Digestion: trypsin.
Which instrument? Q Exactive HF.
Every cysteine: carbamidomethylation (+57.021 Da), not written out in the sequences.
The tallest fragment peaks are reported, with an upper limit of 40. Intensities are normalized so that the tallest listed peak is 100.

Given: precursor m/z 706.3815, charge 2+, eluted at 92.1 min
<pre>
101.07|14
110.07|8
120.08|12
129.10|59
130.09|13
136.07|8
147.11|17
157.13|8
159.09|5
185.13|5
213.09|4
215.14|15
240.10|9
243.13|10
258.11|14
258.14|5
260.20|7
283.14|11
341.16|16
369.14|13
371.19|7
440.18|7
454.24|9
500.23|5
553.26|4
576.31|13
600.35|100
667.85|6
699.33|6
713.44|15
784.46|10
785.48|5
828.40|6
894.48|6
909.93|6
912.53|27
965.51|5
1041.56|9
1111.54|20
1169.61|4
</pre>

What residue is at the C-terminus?
Lysine, K.

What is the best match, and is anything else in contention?
LEQEGAAIPGWIK
Posterior probability: 0.99
Other contenders: none

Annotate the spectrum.
| m/z | ion |
|---|---|
| 600.35 | y5 |
| 129.10 | y1-H2O |
| 912.53 | y9 |
| 147.11 | y1 |
| 341.16 | internal PGW |
| 713.44 | y6 |
| 215.14 | a2 |
| 258.11 | internal EQ |
| 101.07 | imm. Q |
| 130.09 | y1-NH3 |
| 576.31 | y11-H2O^2 |
| 243.13 | b2 |
| 784.46 | y7 |
| 454.24 | internal IPGW |
| 240.10 | internal EQ-H2O |
| 1041.56 | y10 |
| 157.13 | internal AI-CO |
| 371.19 | b3 |
| 260.20 | y2 |
| 699.33 | b7 |
| 159.09 | imm. W |
| 500.23 | b4 |
| 185.13 | internal AI |
| 1169.61 | y11 |

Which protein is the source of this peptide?
Enoyl-CoA hydratase/3-hydroxyacyl-CoA dehydrogenase (BATR1942_14340, A0ABM5M0Z0), residues 415 to 427.

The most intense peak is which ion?
For m/z 600.35, the assignment is y5: the last 5 residues (PGWIK), charge 1+.